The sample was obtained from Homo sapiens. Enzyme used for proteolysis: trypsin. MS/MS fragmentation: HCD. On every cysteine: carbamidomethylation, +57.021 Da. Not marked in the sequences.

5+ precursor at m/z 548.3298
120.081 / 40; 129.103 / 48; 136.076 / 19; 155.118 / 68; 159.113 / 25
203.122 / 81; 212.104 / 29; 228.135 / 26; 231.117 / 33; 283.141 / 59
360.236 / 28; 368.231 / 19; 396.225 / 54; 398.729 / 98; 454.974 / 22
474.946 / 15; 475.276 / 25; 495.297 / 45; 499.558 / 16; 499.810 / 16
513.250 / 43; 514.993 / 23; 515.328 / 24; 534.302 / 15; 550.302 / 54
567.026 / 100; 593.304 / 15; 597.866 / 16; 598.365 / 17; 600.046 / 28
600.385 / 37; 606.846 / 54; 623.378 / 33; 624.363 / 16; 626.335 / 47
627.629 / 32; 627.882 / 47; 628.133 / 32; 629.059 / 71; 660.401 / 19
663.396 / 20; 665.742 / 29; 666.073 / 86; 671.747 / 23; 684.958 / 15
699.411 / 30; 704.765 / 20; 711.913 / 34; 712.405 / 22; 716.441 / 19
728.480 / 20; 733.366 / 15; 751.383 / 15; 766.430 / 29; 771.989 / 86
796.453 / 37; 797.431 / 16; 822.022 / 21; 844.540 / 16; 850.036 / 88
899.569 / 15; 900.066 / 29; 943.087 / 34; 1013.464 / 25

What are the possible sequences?
VMPNAIVQSVGVSSGKLLIKLKDGRK
Confidence in the match: 0.99

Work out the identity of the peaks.
360.236 (y3 +GRK) | 716.441 (y6 +LKD) | 844.540 (y7 +K) | 684.958 (y12²⁺) | 728.480 (y13²⁺ +S) | 771.989 (y14²⁺ +S) | 514.993 (y14³⁺) | 850.036 (y16²⁺ +GV) | 567.026 (y16³⁺) | 899.569 (y17²⁺ +V) | 600.046 (y17³⁺) | 943.087 (y18²⁺ +S) | 629.059 (y18³⁺) | 671.747 (y19³⁺ +Q) | 704.765 (y20³⁺ +V) | 231.117 (b2 +VM) | 513.250 (b5 +PNA) | 626.335 (b6 +I) | 129.103 (y1-H2O) | 699.411 (y6-NH3) | 203.122 (a2) | 283.141 (internal PNA) | 396.225 (internal PNAI) | 495.297 (internal PNAIV) | 515.328 (y14³⁺ iso1) | 600.385 (y17³⁺ iso1) | 900.066 (y17²⁺ iso1)

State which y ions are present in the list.
y3, y6, y7, y12, y13, y14, y16, y17, y18, y19 and y20.